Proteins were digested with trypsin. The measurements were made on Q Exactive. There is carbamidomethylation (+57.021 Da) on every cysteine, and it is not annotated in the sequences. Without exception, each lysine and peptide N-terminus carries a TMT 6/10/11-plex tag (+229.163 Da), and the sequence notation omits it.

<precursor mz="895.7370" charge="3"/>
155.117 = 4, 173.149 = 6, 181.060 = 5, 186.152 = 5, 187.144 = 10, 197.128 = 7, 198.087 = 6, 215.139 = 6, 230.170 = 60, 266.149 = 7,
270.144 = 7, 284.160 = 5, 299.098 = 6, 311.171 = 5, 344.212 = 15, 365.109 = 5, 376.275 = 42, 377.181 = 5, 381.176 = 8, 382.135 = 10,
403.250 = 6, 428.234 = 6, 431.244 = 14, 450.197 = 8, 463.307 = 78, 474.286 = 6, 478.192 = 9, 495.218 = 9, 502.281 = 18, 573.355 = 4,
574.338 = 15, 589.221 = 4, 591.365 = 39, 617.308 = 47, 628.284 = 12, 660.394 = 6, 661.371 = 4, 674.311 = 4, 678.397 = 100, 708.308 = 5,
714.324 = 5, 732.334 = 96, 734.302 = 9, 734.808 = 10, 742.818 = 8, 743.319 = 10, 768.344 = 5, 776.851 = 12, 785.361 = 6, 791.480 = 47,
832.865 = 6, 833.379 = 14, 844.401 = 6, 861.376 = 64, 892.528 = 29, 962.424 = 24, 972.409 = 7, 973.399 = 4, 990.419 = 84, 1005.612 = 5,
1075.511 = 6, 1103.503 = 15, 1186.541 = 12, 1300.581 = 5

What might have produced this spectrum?
NSADDEELT(+79.97)NDS(+79.97)LTLSQSK (99%)

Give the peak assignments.
ion	m/z
y1	376.275
y2	463.307
y3	591.365
y4	678.397
y5	791.480
y6	892.528
y7	1005.612
b1	344.212
b2	431.244
b3	502.281
b4	617.308
b5	732.334
b6	861.376
b7	990.419
b8	1103.503
y3-H2O	573.355
y3-NH3	574.338
y4-NH3	661.371
b5-H2O	714.324
b7-H2O	972.409
b7-NH3	973.399
b9-H3PO4	1186.541
b10-H3PO4	1300.581
a2	403.250
a3	474.286
a6	833.379
a7	962.424
a8	1075.511
internal LT-CO	187.144
internal LT-H2O	197.128
internal LT	215.139
internal S(+79.97)LT	382.135
internal S(+79.97)LTL	495.218
whole tag	230.170

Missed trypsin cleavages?
None were missed.

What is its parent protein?
PHD finger protein 14 (PHF14, O94880), residues 279 to 297.